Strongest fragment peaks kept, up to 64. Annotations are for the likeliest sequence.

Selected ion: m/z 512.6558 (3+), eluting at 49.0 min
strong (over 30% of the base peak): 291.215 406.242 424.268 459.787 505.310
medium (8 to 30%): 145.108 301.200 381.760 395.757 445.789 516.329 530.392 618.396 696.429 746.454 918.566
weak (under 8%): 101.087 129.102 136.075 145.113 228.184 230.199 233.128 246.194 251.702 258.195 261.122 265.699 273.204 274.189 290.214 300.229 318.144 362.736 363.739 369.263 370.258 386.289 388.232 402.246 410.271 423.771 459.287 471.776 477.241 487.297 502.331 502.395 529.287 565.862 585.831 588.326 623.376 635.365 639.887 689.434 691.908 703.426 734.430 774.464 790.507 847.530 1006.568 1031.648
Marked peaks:
136.075 immonium Y
145.108 intact tag
230.199 a1
233.128 int. PY-CO
258.195 b1
261.122 int. PY
265.699 b2++
273.204 y1-H2O
274.189 y1-NH3
291.215 y1
318.144 int. PYG
370.258 int. K(+144.10)P
388.232 y2-H2O
395.757 b4++
406.242 y2
424.268 b5++
459.787 b6++
487.297 y3-H2O
502.395 a2
505.310 y3
516.329 b7++
530.392 b2
565.862 b8++
618.396 y4
623.376 b9++
639.887 y9++
689.434 y5
746.454 y6
790.507 b4
847.530 b5
918.566 b6
1006.568 y8
1031.648 b7
Best match: (+144.10)-LK(+144.10)PYGALVDK(+144.10)
Match confidence: secure
Chemical formula: C64[13C]9H122N15[15N]3O17 | Mass error: +0.5 ppm | Taxon: Homo sapiens | Observed mass: 1534.946 Da

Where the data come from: The material is from Homo sapiens. Experimental condition: material: brain vessel tissue; groups in itraq mix: control and three intracranial aneurysm subgroups (pooled). Peptides were generated by digestion with trypsin. The peptide ions were fragmented by HCD; the mass spectrometer was LTQ Orbitrap.